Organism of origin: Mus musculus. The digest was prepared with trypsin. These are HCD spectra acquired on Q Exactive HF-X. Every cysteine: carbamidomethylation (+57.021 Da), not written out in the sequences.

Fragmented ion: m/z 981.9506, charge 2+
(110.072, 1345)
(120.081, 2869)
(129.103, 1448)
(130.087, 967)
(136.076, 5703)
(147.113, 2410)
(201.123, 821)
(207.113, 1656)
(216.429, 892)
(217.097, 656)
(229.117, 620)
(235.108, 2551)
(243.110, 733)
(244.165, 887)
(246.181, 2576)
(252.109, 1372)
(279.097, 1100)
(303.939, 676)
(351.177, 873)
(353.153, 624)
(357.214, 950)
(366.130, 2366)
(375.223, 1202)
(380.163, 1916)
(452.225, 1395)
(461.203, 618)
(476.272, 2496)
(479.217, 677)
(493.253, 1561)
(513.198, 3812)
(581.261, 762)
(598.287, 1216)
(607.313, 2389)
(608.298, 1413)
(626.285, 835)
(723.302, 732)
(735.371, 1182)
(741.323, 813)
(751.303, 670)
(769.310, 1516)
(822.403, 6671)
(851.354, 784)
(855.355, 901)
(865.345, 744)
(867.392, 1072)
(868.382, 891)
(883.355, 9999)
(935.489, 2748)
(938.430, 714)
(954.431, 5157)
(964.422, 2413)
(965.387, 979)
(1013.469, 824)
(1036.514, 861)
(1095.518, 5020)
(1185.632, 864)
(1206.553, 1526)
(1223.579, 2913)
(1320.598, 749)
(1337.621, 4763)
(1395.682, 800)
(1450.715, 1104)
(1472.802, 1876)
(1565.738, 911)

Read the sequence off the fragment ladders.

Given a precursor m/z of 981.9506 and a charge of 2+, the neutral mass equals 1961.887 Da.

y series (read from the C-terminus; start 19.018, water plus a proton):
y1 147.113: +128.095 = K
y2 246.181: +99.068 = V
y3 375.223: +129.042 = E
y4 476.272: +101.049 = T
y5 607.313: +131.041 = M
y6 735.371: +128.058 = Q
y7 822.403: +87.032 = S
y8 935.489: +113.086 = L/I
y9 1095.518: +160.029 = C(+57.02)
y10 1223.579: +128.061 = Q
y11 1337.621: +114.042 = N
y12 1450.715: +113.094 = L/I
y13 1565.738: +115.023 = D
Whole peptide (MH+) minus the last y ion: 397.16 = a stretch that the mass alone does not identify

From a start of one proton (1.007), the b ions read from the N-terminal end:
b2 235.108: +234.101 = a gap (could be A + Y, or F + S, or H + P, in either order)
b4 513.198: +278.090 = a gap (could be D + Y, or F + M, or M + M(+15.99), in either order)
b5 626.285: +113.087 = L/I
b7 868.382: +242.097 = a gap (could be N + Q, in either order)

From b 235.108, y 1565.738 and the neutral mass: 163.06 = Y

From these steps alone: [234.101 Da]YDLNQCLSQMTEVK. L = Leu or Ile.

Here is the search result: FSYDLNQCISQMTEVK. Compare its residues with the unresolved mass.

FS accounts for the 234.101 gap (calc. 234.100).
The peptide's calculated mass is 1961.886 Da.

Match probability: 99%
Annotated peaks: y(7)+ = 822.403, immonium Y = 136.076, y(9)+ = 1095.518, y(11)+ = 1337.621, b(4)+ = 513.198, y(10)+ = 1223.579, immonium F = 120.081, y(8)+ = 935.489, y(2)+ = 246.181, b(2)+ = 235.108, y(4)+ = 476.272, y(1)+ = 147.113, y(5)+ = 607.313, SYD internal = 366.130, b(3)-H2O+ = 380.163, a(2)+ = 207.113, y(10)-NH3+ = 1206.553, y(1)-H2O+ = 129.103, a(5)+ = 598.287, y(3)+ = 375.223, y(6)+ = 735.371, y(12)+ = 1450.715, YD internal = 279.097, y(1)-NH3+ = 130.087, y(3)-H2O+ = 357.214, y(13)+ = 1565.738, b(7)+ = 868.382, b(5)+ = 626.285, IS internal = 201.123, b(7)-NH3+ = 851.354, y(11)-NH3+ = 1320.598, NQ internal = 243.110, b(6)-NH3+ = 723.302, SYDL internal = 479.217, b(2)-H2O+ = 217.097, DL internal = 229.117